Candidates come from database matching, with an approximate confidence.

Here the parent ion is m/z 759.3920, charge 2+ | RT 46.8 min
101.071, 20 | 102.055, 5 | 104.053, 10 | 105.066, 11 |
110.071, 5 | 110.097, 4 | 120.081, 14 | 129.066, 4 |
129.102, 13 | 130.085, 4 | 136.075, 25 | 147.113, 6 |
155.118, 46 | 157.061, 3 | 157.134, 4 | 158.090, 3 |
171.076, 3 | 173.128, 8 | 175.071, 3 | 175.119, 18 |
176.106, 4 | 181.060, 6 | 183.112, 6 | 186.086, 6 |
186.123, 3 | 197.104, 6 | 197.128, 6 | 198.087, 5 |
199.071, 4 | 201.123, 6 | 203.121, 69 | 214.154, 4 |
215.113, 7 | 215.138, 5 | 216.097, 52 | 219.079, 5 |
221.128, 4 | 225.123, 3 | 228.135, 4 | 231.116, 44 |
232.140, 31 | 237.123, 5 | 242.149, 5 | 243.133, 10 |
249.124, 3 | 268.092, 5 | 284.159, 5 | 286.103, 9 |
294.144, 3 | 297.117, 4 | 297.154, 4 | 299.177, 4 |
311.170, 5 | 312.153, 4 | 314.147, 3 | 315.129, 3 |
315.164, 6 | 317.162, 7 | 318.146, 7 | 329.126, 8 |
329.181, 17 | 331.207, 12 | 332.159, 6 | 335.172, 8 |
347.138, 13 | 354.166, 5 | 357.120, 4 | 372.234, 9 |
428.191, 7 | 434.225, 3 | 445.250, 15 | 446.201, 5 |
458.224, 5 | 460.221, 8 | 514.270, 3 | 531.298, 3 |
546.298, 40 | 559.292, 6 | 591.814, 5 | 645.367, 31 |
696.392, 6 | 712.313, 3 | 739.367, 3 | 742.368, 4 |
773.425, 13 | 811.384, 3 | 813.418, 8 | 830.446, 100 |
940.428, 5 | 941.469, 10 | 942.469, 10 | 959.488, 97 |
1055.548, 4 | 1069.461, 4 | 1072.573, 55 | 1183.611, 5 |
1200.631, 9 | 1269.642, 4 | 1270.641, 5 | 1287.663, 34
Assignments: 830.446 is y8, 959.488 is y9, 203.121 is a2, 1072.573 is y10, 216.097 is int(SQ), 231.116 is b2, 546.298 is y5, 1287.663 is y12, 232.140 is y2, 645.367 is y6, 101.071 is immonium Q, 175.119 is y1, 329.181 is int(SQL), 445.250 is y4, 773.425 is y7, 347.138 is int(MSQ), 331.207 is y3, 942.469 is y9-NH3, 243.133 is int(LE), 941.469 is y9-H2O, 104.053 is immonium M, 1200.631 is y11, 813.418 is y8-NH3, 173.128 is int(VT-CO), 329.126 is int(MSQ-H2O), 460.221 is int(MSQL), 215.113 is y2-NH3, 428.191 is b4-H2O, 318.146 is b3, 201.123 is int(VT), 315.164 is int(VTN), 559.292 is b5, 186.086 is int(GQ), 183.112 is int(VT-H2O), 198.087 is int(SQ-H2O), 446.201 is b4, 102.055 is immonium E, 591.814 is y11-H2O++, 242.149 is int(QL), 215.138 is int(LE-CO), 1183.611 is y11-NH3, 1270.641 is y12-NH3, 219.079 is int(MS), 458.224 is int(SQLE), 311.170 is int(SQL-H2O), 214.154 is int(QL-CO), 228.135 is int(QV), 297.154 is int(VTN-H2O), 1055.548 is y10-NH3, 297.117 is int(EGQ-H2O), 1269.642 is y12-H2O, 531.298 is a5, 315.129 is int(EGQ), 225.123 is int(LE-H2O), 158.090 is y1-NH3
Possible identities:
* VMSQLEGQVTNVGR, probability 0.99
Formula: C62H108N20O22S
Theoretical neutral mass: 1516.7668 Da
Matched intensity: 75%
Backbone bonds with an ion: 12 of 13
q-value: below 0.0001
Protein's organism: Drosophila melanogaster
Precursor neutral mass: 1516.769 Da
Order not shown by the fragments: V1-M2

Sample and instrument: The specimen is from Drosophila melanogaster. The sample was digested using trypsin. For these measurements the instrument was Q Exactive and fragmentation was done by HCD.